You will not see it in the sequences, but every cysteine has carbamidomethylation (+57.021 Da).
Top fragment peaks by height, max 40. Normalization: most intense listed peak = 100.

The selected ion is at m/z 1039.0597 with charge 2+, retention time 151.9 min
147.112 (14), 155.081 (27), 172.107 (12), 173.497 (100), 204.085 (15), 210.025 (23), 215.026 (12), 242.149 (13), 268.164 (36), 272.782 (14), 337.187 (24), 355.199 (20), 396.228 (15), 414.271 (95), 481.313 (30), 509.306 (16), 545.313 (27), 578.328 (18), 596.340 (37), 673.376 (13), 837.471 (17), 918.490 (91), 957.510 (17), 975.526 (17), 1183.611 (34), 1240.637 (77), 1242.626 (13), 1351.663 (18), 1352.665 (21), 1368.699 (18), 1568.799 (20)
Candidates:
1) GALPGISIQGPEGNLQMPGIK	99%
Mods: none; Formula: C91H153N25O28S; Calculated mass: 2076.1038 Da; Precursor error: +0.5 ppm; Cleavages seen: 12 of 20; Precursor neutral mass: 2076.105 Da
Peaks accounted for: y4 (414.271), y18^2 (918.490), y12 (1240.637), b7 (596.340), int LPG (268.164), y11 (1183.611), a6 (481.313), y5 (545.313), int PG (155.081), y13-NH3+i (1352.665), y15 (1568.799), int PGIS (355.199), b7-H2O (578.328), y13 (1368.699), y13-NH3 (1351.663), y9 (957.510), b9 (837.471), b6 (509.306), b5 (396.228), y1 (147.112), y6 (673.376), b3 (242.149)

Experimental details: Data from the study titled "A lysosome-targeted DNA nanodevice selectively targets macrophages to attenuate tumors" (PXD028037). Sample source (organism): Mus musculus. The peptides result from digestion with trypsin. Data were collected with HCD fragmentation on Orbitrap Fusion Lumos.